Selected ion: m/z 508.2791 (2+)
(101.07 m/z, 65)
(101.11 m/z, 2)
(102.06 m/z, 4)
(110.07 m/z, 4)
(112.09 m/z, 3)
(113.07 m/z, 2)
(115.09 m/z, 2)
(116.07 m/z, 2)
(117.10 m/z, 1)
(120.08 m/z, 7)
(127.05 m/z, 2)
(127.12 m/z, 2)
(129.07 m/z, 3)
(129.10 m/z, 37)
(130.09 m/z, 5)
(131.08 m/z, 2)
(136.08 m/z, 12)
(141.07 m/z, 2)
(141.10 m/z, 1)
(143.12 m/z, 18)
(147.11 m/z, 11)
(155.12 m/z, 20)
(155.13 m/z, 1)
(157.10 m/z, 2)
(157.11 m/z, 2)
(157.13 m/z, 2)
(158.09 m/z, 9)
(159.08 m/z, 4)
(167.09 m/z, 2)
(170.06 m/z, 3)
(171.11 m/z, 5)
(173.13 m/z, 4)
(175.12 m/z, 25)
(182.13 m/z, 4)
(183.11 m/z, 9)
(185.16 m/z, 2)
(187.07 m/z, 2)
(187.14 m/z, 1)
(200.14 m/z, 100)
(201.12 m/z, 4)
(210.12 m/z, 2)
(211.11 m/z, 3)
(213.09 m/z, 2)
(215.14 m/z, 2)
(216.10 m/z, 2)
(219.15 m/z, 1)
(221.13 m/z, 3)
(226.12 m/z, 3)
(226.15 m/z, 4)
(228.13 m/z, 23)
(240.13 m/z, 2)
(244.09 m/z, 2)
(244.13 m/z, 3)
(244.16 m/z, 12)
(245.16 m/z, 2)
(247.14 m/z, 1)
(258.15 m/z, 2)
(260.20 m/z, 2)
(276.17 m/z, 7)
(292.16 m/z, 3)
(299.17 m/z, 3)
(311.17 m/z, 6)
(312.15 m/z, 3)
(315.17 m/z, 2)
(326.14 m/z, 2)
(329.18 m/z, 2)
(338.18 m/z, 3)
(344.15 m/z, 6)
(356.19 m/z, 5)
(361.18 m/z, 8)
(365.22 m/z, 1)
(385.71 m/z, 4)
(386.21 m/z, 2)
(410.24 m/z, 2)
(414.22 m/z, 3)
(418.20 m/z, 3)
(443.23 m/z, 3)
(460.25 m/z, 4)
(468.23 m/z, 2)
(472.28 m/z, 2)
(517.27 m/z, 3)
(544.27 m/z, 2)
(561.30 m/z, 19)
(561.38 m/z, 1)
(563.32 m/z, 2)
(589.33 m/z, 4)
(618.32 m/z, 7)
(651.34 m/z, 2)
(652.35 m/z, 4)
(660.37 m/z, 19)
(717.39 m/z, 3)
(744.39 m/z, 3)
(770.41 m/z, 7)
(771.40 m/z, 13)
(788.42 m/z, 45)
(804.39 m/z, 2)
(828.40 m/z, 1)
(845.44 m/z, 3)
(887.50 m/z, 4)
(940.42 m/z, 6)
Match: [+57.0215]-AVQVTVGER (75%)
Precursor neutral mass: 1014.544 Da
Annotation: 175.12 (y1+) | 361.18 (y3+) | 460.25 (y4+) | 561.30 (y5+) | 660.37 (y6+) | 788.42 (y7+) | 887.50 (y8+) | 129.07 (b1+) | 228.13 (b2+) | 356.19 (b3+) | 157.11 (y1-H2O+) | 158.09 (y1-NH3+) | 344.15 (y3-NH3+) | 443.23 (y4-NH3+) | 544.27 (y5-NH3+) | 770.41 (y7-H2O+) | 771.40 (y7-NH3+) | 385.71 (y7-H2O++) | 386.21 (y7-NH3++) | 210.12 (b2-H2O+) | 338.18 (b3-H2O+) | 101.07 (a1+) | 200.14 (a2+) | 129.10 (internal VG-CO) | 157.10 (internal VG) | 159.08 (internal GE-CO) | 173.13 (internal VT-CO) | 183.11 (internal VT-H2O) | 187.07 (internal GE) | 201.12 (internal VT) | 240.13 (internal TVG-H2O) | 258.15 (internal TVG) | 311.17 (internal QVT-H2O) | 329.18 (internal QVT) | 102.06 (imm(E)) | 112.09 (imm(R-NH3))

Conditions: Protease used: trypsin. Precursors were fragmented using HCD; instrument: Q Exactive HF.